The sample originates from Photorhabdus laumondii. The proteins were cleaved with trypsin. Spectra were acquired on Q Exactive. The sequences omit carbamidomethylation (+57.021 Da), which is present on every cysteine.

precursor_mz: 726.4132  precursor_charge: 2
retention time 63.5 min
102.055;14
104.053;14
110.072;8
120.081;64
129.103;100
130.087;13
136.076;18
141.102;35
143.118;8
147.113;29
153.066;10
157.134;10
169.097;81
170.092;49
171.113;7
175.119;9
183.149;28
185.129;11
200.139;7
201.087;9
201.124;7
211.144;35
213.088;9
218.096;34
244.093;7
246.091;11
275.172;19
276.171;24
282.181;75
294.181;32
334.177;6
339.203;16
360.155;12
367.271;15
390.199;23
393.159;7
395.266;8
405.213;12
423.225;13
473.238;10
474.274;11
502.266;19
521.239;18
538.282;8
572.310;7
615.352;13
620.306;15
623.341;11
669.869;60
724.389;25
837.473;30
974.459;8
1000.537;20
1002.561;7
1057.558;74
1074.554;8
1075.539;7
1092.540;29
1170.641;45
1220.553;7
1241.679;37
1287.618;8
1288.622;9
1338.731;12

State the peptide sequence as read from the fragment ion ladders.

The precursor sits at m/z 726.4132 with charge 2+, so the neutral mass is 1450.812 Da.

y series read C-terminus first; origin at water plus a proton (19.018):
y1 147.113: +128.095 = K
y2 294.181: +147.068 = F
y3 423.225: +129.044 = E
y5 623.341: +200.116 = a gap that fits L/I + S, or T + V (order open)
y6 724.389: +101.048 = T
y7 837.473: +113.084 = L/I
y8 1000.537: +163.064 = Y
y9 1057.558: +57.021 = G
y10 1170.641: +113.083 = L/I
y11 1241.679: +71.038 = A
y12 1338.731: +97.052 = P
What remains between the final y ion and the whole peptide (MH+)? 113.09 = L/I

b series, N-terminal residue first, counted from a proton (1.007):
b2 211.144: +210.137 = a gap that fits L/I + P (order open)
b3 282.181: +71.037 = A
b4 395.266: +113.085 = L/I
b6 615.352: +220.086 = a gap that fits G + Y (order open)

So far the sequence reads LPALGYLT(200.116 Da)EFK, with masses in place of the unread parts. I and L are not distinguished.

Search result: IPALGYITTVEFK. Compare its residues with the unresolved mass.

200.116 = TV (calculated 200.116)
Its calculated mass is 1450.807 Da, and the precursor gives 1450.812.

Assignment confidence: almost certain
Marked peaks: y1 at 147.113; y2 at 294.181; y3 at 423.225; y5 at 623.341; y6 at 724.389; y7 at 837.473; y8 at 1000.537; y9 at 1057.558; y10 at 1170.641; y11 at 1241.679; y12 at 1338.731; y12²⁺ at 669.869; b2 at 211.144; b3 at 282.181; b4 at 395.266; b6 at 615.352; y1-H2O at 129.103; y1-NH3 at 130.087; y2-H2O at 276.171; y3-H2O at 405.213; a2 at 183.149; a4 at 367.271; int PA-CO at 141.102; int LG-CO at 143.118; int AL-CO at 157.134; int PA at 169.097; int LG at 171.113; int AL at 185.129; int TV at 201.124; int LGY at 334.177; int PALG at 339.203; int PALGY at 502.266; imm(E) at 102.055; imm(F) at 120.081; imm(Y) at 136.076